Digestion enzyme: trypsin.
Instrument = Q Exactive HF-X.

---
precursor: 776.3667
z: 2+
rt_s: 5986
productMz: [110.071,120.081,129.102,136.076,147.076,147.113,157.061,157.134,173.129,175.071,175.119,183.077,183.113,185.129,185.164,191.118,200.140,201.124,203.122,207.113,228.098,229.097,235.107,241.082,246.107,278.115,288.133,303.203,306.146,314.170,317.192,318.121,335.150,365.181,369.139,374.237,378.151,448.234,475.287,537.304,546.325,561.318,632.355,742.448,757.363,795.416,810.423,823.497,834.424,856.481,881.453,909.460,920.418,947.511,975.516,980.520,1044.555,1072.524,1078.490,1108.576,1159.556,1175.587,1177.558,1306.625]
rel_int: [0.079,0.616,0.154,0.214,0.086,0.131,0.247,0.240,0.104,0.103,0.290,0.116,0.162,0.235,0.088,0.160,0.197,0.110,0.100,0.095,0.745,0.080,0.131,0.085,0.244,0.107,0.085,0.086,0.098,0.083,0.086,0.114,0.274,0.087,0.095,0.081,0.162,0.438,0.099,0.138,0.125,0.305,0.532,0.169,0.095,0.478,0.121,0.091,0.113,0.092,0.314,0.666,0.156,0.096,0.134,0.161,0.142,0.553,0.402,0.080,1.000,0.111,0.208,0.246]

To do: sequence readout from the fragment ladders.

From precursor m/z 776.3667 and charge 2+, the neutral mass comes to 1550.719 Da.

Stepping through the y ions from the C-terminus, beginning from water plus a proton (19.018):
y1 175.119: +156.101 = R
y2 335.150: +160.031 = C(+57.02)
y3 448.234: +113.084 = L/I
y4 561.318: +113.084 = L/I
y5 632.355: +71.037 = A
y6 795.416: +163.061 = Y
y7 909.460: +114.044 = N
y8 1072.524: +163.064 = Y
y9 1159.556: +87.032 = S
y10 1306.625: +147.069 = F
Mass difference, last y ion to MH+: 245.10 = a gap that may be M + N (this step gives no order)

The b ladder begins at 1.007 (a proton) and is read from the N-terminus:
b2 175.071: +174.064 = tentatively S + S
b3 246.107: +71.036 = A

So far the sequence reads [174.064 Da]AFSYNYALLC(cam)R, with masses in place of the unread parts. Read L as L or I.

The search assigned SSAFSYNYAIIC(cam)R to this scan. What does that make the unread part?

174.064 Da is SS, whose residues add up to 174.064.
Whole peptide: calculated 1550.719 Da, measured 1550.719.

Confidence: near certain
Matched peaks: 120.08 (F immonium), 136.08 (Y immonium), 147.08 (a2), 157.06 (b2-H2O), 157.13 (AI-CO internal), 175.07 (b2), 175.12 (y1), 185.13 (AI internal), 207.11 (FS-CO internal), 228.10 (b3-H2O), 235.11 (FS internal), 246.11 (b3), 278.12 (YN internal), 288.13 (SAF-H2O internal), 306.15 (SAF internal), 318.12 (y2-NH3), 335.15 (y2), 448.23 (y3), 561.32 (y4), 632.36 (y5), 795.42 (y6), 909.46 (y7), 1072.52 (y8), 1159.56 (y9), 1306.63 (y10)